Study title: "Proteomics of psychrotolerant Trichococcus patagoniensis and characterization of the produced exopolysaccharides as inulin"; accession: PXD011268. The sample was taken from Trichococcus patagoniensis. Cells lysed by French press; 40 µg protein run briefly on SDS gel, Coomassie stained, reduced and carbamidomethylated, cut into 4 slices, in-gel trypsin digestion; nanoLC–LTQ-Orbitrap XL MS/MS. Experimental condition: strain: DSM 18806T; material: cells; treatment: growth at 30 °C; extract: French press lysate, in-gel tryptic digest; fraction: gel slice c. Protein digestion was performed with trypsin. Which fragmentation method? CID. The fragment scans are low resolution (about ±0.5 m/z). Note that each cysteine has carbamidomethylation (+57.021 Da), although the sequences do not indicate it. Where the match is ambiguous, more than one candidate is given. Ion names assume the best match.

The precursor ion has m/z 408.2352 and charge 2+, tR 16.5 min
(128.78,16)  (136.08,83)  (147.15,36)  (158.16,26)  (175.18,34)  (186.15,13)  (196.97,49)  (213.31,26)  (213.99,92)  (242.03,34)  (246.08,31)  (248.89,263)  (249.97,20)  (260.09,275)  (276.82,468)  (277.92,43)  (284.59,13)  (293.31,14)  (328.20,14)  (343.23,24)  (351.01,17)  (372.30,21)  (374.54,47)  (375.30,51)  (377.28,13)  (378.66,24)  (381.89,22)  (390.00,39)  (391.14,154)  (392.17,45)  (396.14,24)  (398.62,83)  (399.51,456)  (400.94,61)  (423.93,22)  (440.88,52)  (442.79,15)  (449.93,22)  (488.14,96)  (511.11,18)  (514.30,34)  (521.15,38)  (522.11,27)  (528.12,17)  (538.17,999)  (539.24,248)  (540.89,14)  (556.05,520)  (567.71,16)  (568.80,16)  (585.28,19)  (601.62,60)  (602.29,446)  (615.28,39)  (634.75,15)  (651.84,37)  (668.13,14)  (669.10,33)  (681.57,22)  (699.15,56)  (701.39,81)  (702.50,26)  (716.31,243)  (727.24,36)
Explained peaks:
  147.15 y1
  260.09 y2
  375.30 y3
  488.14 y4
  602.29 y5
  716.31 y6
  213.99 b2
  556.05 b5
  242.03 y2-H2O
  196.97 b2-NH3
  538.17 b5-H2O
  399.51 p-H2O++
Putative peptide: VNNIDLK
How sure: 99%
Backbone bonds with an ion: 6 of 6
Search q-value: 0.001
From protein: Purine operon repressor PurR (C8U37_10353, A0A2T5IPD0)
Taxon: Trichococcus patagoniensis
Measured neutral mass: 814.456 Da
Stretches of unproven order: none